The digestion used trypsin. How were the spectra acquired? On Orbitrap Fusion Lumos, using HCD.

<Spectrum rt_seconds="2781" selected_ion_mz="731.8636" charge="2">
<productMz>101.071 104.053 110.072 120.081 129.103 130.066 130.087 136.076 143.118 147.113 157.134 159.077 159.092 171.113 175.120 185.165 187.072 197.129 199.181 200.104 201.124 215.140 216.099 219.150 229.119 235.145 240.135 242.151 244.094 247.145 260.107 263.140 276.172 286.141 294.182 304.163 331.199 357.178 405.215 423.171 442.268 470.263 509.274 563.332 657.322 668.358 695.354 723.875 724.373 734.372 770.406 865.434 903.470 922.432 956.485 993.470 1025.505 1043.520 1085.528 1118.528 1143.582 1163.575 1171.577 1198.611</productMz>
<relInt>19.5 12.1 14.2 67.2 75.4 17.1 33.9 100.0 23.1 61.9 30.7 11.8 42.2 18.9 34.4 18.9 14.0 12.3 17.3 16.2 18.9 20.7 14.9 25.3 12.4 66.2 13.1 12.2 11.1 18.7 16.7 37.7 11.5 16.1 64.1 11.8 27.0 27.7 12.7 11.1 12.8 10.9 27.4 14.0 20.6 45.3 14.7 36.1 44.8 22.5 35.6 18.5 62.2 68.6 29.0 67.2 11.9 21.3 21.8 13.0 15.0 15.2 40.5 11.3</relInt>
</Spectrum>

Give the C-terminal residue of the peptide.
Arginine (R).

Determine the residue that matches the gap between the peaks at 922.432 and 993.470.
The match is alanine (A): gap 71.038, residue mass 71.037.

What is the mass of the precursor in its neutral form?
1461.713 Da, from (m/z − 1.00728) × 2.

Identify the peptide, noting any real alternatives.
ADIGLAGMTVTEER (99%)

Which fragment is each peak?
m/z 175.120: y1
m/z 304.163: y2
m/z 734.372: y6
m/z 922.432: y8
m/z 993.470: y9
m/z 1163.575: y11
m/z 187.072: b2
m/z 357.178: b4
m/z 470.263: b5
m/z 159.077: a2
m/z 442.268: a5
m/z 104.053: Imm-M